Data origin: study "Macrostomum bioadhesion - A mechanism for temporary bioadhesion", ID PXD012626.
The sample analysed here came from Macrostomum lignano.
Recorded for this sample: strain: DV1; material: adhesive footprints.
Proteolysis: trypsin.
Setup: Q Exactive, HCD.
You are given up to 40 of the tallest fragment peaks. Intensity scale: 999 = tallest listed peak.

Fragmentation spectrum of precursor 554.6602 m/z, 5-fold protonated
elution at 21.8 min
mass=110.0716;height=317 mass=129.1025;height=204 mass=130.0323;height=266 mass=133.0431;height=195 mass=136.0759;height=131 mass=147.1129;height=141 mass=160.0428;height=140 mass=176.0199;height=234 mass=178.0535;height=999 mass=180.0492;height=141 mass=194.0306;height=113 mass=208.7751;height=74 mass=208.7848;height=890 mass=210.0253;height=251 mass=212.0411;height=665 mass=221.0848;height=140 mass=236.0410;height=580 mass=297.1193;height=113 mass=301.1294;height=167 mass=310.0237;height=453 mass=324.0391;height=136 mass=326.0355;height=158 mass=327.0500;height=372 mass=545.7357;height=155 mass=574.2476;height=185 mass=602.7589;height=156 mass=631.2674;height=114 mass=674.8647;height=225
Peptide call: HYSSSRSGGGGGGGGC[+57.0215]GGGGGVSSLRISSSK 60%
Measured neutral mass: 2768.265 Da
Fragment ions: {"110.0716": "immonium H", "129.1025": "y1-H2O", "133.0431": "immonium C(cam)", "136.0759": "immonium Y", "147.1129": "y1", "301.1294": "b2", "545.7357": "b12^2+", "574.2476": "b13^2+", "602.7589": "b14^2+", "631.2674": "b15^2+", "674.8647": "y15^2+"}